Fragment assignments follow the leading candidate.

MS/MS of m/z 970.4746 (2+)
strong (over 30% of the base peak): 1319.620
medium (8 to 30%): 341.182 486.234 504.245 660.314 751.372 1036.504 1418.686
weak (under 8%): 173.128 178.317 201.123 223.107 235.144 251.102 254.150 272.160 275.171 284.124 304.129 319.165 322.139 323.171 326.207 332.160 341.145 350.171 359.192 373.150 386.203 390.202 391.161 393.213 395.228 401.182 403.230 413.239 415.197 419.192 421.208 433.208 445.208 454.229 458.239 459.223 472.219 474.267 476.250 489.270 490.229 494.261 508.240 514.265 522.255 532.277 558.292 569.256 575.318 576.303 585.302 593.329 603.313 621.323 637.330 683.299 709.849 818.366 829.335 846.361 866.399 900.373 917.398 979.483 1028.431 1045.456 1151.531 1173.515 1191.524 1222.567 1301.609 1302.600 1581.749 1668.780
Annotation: 275.171 (y3 +GAK); 403.230 (y4 +Q); 474.267 (y5 +A); 637.330 (y6 +Y); 751.372 (y7 +N); 866.399 (y8 +D); 979.483 (y9 +I); 1036.504 (y10 +G); 1151.531 (y11 +D); 1222.567 (y12 +A); 1319.620 (y13 +P); 660.314 (y13++); 1418.686 (y14 +V); 709.849 (y14++); 1581.749 (y15 +Y); 1668.780 (y16 +S); 201.123 (b2 +SI); 272.160 (b3 +A); 359.192 (b4 +S); 522.255 (b5 +Y); 621.323 (b6 +V); 386.203 (y4-NH3); 1301.609 (y13-H2O); 1302.600 (y13-NH3); 254.150 (b3-H2O); 341.182 (b4-H2O); 504.245 (b5-H2O); 603.313 (b6-H2O); 173.128 (a2); 494.261 (a5); 593.329 (a6); 223.107 (SY-CO internal); 251.102 (SY internal); 284.124 (PAD internal); 304.129 (ASY-H2O internal); 322.139 (ASY internal); 332.160 (SYV-H2O internal); 341.145 (PADG internal); 350.171 (SYV internal); 421.208 (ASYV internal); 454.229 (PADGI internal); 569.256 (PADGID internal)
Candidate: SIASYVPADGIDNYAQGAK
How sure: near certain
Formula: C85H130N22O30
Monoisotopic mass: 1938.9323 Da
Mass error: +1.2 ppm
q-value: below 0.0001
Precursor neutral mass: 1938.935 Da

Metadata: For digestion, trypsin was used. Ions fragmented via HCD.